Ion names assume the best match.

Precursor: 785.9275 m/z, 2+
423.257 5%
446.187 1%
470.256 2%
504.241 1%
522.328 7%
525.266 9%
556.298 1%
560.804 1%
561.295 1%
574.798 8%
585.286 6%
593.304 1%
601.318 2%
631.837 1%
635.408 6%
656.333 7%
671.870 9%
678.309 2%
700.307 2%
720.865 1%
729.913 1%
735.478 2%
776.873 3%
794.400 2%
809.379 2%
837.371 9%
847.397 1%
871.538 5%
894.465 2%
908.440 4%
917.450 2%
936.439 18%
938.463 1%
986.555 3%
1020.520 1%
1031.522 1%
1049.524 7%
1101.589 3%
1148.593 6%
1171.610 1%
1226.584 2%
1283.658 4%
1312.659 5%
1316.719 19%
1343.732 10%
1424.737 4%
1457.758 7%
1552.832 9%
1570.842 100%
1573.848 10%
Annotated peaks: y3 423.257; y4 522.328; y5 635.408; y7 871.538; y8 986.555; y9 1101.589; b5 585.286; b6 700.307; b7 837.371; b8 936.439; b9 1049.524; b9++ 525.266; b10 1148.593; b10++ 574.798; b11++ 656.333; b12 1424.737; b9-H2O 1031.522; a7 809.379; p 1570.842
Sequence: VDVRDDHVLVYLK, probability 99%
Modifications: none; Precursor error: -7.0 ppm; Neutral mass: 1569.840 Da; Stretches of unproven order: V1-R4

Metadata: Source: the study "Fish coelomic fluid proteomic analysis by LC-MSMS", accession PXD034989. Proteolytic enzyme: trypsin. The instrument used was timsTOF Pro.